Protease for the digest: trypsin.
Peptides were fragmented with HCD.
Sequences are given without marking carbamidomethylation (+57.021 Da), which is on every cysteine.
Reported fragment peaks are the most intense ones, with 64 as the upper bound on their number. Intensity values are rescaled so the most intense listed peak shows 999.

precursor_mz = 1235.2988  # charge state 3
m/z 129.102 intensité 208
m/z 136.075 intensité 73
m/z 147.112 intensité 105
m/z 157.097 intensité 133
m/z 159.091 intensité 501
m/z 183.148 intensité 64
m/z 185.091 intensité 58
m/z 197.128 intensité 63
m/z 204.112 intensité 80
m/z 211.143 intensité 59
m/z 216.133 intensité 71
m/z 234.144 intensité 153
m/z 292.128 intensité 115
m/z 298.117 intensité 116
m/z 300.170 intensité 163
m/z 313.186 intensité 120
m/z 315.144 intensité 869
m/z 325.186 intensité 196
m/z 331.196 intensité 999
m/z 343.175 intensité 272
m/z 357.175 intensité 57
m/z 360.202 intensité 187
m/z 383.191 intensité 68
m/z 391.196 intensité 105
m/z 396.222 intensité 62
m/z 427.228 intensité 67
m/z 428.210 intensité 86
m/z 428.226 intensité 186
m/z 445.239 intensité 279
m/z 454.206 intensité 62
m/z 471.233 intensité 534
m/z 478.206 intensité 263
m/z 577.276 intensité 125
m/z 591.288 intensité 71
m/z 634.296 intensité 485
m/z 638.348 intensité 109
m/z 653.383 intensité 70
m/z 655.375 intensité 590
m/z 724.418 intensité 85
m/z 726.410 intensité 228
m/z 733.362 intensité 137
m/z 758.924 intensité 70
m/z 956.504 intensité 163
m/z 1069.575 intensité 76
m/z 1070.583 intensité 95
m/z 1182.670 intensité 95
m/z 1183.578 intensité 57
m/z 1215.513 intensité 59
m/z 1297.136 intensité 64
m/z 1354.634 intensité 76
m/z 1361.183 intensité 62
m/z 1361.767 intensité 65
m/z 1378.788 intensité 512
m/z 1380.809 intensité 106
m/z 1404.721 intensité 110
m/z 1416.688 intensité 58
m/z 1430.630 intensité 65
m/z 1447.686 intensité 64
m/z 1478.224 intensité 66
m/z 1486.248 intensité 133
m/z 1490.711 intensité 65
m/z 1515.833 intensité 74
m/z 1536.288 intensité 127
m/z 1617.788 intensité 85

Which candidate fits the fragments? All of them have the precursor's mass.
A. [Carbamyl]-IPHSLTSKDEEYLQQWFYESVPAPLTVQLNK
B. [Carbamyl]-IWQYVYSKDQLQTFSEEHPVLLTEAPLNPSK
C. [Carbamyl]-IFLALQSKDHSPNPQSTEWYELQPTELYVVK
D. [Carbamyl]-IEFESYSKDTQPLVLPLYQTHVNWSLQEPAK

The answer is B, [Carbamyl]-IWQYVYSKDQLQTFSEEHPVLLTEAPLNPSK.

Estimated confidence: firm, 99%
Marked peaks:
129.102 → a1
136.075 → Y immonium
147.112 → y1
157.097 → b1
159.091 → W immonium
183.148 → int PL-CO
185.091 → int PS
197.128 → int PV
211.143 → int PL
216.133 → y2-H2O
234.144 → y2
292.128 → int QY
313.186 → y3-H2O
315.144 → int WQ
325.186 → int PLN
331.196 → y3
343.175 → b2
357.175 → int DQL
391.196 → int QYV
396.222 → int APLN
427.228 → y4-H2O
428.210 → y4-NH3
428.226 → y8++
445.239 → y4
454.206 → b3-NH3
471.233 → b3
478.206 → int WQY
577.276 → int WQYV
634.296 → b4
638.348 → y6-NH3
653.383 → int PVLLTE
655.375 → y6
726.410 → y7
733.362 → b5
956.504 → y9
1069.575 → y10
1070.583 → y10 isotope
1182.670 → y11
1354.634 → b10
1361.767 → y13-NH3
1378.788 → y13
1404.721 → y25++
1416.688 → b23-NH3++
1486.248 → y26++
1515.833 → y14